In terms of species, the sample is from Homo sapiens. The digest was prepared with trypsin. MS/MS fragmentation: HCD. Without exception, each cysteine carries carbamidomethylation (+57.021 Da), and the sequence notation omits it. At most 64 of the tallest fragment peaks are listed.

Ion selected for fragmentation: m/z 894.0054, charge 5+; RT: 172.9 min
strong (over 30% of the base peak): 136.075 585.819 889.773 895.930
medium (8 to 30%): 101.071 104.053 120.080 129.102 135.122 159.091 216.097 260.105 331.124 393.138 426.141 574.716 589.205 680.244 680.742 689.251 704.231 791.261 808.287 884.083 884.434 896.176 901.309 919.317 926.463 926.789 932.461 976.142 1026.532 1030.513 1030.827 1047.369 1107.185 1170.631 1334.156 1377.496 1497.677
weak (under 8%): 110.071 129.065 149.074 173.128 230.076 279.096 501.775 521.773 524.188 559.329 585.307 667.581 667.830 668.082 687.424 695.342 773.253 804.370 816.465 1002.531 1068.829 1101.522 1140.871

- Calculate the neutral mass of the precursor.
  Result 4464.991 Da; calc: (m/z − 1.00728) × 5.

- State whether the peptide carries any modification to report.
  Affirmative: acetylation on the N-terminus.

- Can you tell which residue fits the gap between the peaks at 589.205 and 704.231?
  Observed difference: 115.026. Matching residue: aspartate (D). Residue mass: 115.027.

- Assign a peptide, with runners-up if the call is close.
  (+42.01)-MDHYDSQQTNDYMQPEEDWDRDLLLDPAWEKQQRK (confidence 90%)

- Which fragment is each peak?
  y9(2+)	585.819
y21(3+)	889.773
Y immonium	136.075
b5	704.231
y9	1170.631
b7	919.317
Q immonium	101.071
y23(3+)	976.142
b8	1047.369
M immonium	104.053
b6	791.261
y22(3+)	932.461
b11	1377.496
b7-H2O	901.309
y1-H2O	129.102
b11(2+)	689.251
internal-DSQ	331.124
b9(2+)	574.716
b3	426.141
y21(2+)	1334.156
b11-NH3(2+)	680.742
internal-NDY	393.138
b11-H2O(2+)	680.244
internal-MQ	260.105
b4	589.205
internal-SQ	216.097
W immonium	159.091
internal-YD	279.096
y7(2+)	501.775
y25(3+)	1068.829
y6	816.465
y5	687.424
y4	559.329
b8(2+)	524.188
H immonium	110.071
internal-ND	230.076
b6-H2O	773.253
y7	1002.531